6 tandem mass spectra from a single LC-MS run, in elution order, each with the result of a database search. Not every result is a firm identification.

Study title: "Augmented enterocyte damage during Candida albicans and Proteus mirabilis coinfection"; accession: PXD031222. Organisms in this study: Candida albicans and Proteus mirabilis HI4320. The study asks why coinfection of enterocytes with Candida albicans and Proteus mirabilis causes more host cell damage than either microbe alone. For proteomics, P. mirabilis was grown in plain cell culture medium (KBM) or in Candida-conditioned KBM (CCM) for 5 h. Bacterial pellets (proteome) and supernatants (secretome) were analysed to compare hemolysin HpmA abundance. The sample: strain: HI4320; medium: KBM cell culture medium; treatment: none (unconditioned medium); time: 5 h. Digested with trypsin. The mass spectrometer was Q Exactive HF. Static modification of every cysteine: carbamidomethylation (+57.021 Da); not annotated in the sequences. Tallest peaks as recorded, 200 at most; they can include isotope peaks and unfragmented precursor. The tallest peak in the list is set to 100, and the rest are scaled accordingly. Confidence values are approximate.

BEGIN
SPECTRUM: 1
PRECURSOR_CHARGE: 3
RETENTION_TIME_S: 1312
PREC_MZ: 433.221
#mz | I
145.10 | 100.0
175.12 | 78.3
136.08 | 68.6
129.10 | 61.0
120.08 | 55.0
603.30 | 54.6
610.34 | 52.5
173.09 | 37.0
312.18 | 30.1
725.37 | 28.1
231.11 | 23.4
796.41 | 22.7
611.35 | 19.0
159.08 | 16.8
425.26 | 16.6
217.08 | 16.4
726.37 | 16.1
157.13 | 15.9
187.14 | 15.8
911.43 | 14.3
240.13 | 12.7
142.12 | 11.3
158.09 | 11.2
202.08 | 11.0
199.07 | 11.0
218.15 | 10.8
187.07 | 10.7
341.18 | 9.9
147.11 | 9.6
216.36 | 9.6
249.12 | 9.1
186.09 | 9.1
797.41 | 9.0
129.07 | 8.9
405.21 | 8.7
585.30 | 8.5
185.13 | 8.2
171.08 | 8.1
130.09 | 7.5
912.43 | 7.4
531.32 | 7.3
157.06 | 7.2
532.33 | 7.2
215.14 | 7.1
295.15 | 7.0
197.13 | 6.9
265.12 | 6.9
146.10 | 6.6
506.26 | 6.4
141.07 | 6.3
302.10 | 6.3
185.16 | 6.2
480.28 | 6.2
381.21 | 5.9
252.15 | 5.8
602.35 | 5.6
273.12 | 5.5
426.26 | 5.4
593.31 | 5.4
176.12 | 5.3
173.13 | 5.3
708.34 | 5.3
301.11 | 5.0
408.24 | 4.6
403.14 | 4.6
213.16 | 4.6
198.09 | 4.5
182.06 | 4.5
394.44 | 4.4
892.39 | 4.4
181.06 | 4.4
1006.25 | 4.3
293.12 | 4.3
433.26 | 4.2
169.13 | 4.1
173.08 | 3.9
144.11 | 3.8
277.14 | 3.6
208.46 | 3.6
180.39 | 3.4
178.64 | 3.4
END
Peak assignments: no ion series assigned
Matches: no reliable match
Measured neutral mass: 1296.641 Da

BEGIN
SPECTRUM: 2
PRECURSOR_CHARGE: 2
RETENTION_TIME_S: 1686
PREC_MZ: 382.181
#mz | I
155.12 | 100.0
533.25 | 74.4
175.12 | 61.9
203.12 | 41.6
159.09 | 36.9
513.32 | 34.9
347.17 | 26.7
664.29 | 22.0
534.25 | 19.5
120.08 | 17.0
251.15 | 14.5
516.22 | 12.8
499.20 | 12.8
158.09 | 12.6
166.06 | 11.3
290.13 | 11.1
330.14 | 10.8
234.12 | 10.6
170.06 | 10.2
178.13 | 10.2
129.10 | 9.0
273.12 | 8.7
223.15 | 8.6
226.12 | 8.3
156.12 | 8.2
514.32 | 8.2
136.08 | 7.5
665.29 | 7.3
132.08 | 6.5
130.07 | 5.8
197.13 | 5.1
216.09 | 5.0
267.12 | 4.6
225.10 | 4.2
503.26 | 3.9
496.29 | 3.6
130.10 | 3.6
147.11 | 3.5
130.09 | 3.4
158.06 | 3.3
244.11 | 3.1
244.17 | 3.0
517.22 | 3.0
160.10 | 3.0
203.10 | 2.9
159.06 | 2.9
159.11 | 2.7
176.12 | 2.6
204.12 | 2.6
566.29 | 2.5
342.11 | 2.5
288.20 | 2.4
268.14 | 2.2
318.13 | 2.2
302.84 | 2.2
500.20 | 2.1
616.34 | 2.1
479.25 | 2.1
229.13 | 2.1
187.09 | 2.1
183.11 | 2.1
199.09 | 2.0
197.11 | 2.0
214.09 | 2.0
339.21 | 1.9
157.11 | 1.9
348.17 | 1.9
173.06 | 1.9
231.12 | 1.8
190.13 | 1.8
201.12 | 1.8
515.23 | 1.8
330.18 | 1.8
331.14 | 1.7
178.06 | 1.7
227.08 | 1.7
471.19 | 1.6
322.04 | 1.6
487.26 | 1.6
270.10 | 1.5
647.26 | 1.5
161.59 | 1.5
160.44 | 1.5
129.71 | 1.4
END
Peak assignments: no ion series assigned
Matches: not identified
Measured neutral mass: 762.347 Da

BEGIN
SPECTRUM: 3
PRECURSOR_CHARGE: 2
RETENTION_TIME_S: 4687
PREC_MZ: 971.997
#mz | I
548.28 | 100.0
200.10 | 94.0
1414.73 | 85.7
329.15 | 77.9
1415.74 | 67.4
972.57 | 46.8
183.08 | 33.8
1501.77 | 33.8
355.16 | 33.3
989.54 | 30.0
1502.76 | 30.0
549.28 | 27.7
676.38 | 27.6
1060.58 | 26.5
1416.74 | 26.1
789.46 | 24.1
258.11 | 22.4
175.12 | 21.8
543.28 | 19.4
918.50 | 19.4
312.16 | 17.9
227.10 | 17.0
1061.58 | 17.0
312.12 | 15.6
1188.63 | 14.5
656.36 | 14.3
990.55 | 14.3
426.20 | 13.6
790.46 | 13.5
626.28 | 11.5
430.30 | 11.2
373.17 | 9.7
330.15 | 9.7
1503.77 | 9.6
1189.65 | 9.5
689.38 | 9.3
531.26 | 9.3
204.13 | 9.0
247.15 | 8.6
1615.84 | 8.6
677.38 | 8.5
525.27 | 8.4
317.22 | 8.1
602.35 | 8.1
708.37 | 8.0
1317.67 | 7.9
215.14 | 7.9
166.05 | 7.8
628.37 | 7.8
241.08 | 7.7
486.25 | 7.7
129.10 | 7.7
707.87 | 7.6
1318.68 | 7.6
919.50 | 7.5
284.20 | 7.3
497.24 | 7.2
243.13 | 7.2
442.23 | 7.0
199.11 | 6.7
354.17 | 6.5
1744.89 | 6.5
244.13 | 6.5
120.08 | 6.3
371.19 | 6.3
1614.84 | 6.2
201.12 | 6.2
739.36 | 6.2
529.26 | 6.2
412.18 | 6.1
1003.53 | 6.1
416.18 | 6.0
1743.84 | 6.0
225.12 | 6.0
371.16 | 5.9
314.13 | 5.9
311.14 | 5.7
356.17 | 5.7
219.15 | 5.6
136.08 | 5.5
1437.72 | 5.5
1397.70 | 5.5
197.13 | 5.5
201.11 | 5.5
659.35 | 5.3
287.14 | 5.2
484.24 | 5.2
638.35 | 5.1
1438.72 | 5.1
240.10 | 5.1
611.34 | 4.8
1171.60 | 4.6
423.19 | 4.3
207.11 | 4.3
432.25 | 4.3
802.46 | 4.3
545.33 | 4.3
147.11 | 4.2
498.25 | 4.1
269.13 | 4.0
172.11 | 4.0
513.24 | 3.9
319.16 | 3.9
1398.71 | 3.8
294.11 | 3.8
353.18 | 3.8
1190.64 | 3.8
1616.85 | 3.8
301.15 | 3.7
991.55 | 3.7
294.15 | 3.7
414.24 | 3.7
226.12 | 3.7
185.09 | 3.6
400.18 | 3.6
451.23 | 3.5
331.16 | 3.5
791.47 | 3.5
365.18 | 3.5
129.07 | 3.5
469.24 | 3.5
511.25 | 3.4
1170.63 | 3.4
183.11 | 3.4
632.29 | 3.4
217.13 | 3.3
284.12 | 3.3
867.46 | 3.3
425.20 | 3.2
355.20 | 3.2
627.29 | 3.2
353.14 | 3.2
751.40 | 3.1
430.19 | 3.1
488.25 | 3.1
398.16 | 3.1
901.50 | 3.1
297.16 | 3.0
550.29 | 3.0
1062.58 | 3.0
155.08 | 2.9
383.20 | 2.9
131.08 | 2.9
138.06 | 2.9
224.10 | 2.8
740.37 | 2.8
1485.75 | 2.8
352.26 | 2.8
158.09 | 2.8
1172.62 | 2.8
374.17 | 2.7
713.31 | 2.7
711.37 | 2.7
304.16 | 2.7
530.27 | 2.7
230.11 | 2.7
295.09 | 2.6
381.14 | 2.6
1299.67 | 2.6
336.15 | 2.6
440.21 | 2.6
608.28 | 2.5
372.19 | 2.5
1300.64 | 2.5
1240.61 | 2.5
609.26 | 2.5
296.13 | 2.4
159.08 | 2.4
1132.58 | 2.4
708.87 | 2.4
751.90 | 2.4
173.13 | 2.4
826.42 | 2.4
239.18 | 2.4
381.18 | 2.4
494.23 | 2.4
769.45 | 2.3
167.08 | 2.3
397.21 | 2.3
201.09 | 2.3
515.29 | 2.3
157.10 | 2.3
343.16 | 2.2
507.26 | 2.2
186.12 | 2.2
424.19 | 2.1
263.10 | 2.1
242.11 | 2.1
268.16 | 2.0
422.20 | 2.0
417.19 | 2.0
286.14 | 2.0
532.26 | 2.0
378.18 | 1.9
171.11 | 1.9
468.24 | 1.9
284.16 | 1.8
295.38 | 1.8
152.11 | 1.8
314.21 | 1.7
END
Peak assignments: no ion series assigned
Matches: unidentified
Measured neutral mass: 1941.979 Da

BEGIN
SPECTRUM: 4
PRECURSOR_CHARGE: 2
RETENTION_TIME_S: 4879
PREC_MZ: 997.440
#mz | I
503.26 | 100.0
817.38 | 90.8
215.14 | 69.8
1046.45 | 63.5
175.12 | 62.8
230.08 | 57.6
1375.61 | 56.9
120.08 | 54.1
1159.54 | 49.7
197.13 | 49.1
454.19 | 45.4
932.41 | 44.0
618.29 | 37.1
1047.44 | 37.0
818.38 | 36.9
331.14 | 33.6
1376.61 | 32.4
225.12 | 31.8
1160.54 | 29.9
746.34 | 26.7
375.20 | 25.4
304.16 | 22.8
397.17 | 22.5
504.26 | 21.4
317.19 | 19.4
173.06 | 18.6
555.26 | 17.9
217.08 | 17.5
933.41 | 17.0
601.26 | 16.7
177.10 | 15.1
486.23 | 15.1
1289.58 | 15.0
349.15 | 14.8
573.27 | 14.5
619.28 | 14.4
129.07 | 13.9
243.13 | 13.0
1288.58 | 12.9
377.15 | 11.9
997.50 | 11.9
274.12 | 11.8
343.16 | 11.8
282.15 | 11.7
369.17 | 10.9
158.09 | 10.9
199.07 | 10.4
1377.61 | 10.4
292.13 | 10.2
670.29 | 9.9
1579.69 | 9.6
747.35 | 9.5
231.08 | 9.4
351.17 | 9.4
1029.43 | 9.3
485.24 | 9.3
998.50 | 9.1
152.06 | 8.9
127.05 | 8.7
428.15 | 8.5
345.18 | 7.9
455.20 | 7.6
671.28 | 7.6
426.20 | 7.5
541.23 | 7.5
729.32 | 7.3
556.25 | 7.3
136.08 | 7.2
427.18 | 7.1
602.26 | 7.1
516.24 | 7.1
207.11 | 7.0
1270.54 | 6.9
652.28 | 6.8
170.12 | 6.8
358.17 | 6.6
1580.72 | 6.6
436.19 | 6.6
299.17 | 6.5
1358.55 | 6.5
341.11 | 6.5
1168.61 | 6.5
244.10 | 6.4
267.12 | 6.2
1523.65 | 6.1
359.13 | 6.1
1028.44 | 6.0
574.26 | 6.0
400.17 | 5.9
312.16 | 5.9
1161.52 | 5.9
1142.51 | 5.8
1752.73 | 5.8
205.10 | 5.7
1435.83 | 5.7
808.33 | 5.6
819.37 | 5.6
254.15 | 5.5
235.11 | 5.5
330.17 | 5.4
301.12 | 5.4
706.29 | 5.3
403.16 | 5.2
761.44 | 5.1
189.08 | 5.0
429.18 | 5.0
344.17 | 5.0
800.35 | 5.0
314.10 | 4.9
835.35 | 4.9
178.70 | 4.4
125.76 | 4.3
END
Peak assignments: no ion series assigned
Matches: no peptide assigned
Measured neutral mass: 1992.865 Da

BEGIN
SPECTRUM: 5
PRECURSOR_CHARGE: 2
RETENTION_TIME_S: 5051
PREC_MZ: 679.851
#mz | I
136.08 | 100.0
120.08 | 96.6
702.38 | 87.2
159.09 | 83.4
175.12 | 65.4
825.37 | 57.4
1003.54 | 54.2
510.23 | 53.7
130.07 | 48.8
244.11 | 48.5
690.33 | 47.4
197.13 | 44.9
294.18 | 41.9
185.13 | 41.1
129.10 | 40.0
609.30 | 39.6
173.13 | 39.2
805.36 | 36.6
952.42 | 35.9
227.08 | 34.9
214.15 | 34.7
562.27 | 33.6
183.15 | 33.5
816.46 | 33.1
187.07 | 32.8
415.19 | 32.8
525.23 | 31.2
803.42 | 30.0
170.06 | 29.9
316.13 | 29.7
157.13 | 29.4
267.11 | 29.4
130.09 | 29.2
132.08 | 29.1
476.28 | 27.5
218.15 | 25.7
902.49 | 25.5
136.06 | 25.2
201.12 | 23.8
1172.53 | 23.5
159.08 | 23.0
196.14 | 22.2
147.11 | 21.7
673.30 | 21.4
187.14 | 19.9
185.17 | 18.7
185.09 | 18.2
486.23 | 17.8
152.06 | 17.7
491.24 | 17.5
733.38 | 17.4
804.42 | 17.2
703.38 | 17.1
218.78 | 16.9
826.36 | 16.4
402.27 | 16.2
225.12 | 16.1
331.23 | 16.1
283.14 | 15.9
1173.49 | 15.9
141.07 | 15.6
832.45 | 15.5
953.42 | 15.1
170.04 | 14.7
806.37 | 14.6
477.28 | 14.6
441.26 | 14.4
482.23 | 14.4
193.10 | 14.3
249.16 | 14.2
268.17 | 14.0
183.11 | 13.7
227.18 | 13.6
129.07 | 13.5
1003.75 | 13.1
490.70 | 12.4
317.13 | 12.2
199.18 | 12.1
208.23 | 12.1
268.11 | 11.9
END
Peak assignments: no ion series assigned
Matches: none found
Measured neutral mass: 1357.687 Da

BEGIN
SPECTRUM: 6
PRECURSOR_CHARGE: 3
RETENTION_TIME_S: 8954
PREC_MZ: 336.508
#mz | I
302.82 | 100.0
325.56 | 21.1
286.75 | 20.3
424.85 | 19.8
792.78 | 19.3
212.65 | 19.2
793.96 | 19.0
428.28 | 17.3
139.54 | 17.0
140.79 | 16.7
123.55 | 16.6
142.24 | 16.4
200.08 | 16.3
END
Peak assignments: no ion series assigned
Matches:
  NMMKLSQR, 0.45
  something unlisted, 0.55
Measured neutral mass: 1006.502 Da